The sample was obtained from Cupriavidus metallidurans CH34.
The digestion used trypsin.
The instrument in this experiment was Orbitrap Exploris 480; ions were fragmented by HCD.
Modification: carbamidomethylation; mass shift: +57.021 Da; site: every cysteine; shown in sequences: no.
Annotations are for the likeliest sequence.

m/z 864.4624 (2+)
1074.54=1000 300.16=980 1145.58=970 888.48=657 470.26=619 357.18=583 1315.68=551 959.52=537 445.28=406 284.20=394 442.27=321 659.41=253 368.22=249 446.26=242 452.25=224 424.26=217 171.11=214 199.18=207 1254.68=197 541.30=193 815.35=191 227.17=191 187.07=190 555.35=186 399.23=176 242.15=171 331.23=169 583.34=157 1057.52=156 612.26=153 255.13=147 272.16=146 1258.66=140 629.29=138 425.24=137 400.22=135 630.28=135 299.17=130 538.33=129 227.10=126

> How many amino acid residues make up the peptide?
It contains 18 residues.

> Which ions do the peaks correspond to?
1074.54 → y11
300.16 → b3
1145.58 → y12
888.48 → y9
470.26 → b5
357.18 → int. GLAN[Deamidated]
1315.68 → y14
959.52 → y10
445.28 → y4
284.20 → int. ILG
442.27 → a5
659.41 → y6
452.25 → b5-18
171.11 → int. LG
199.18 → int. IL-28
227.17 → int. IL
187.07 → b2
555.35 → a6
242.15 → int. GLA
331.23 → y3
583.34 → b6
1057.52 → y11-17
272.16 → a3
1258.66 → y13
400.22 → int. TINA
299.17 → int. INA

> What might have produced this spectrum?
ADILGLAN[Deamidated]AGGDTINAIK
Posterior probability: 99%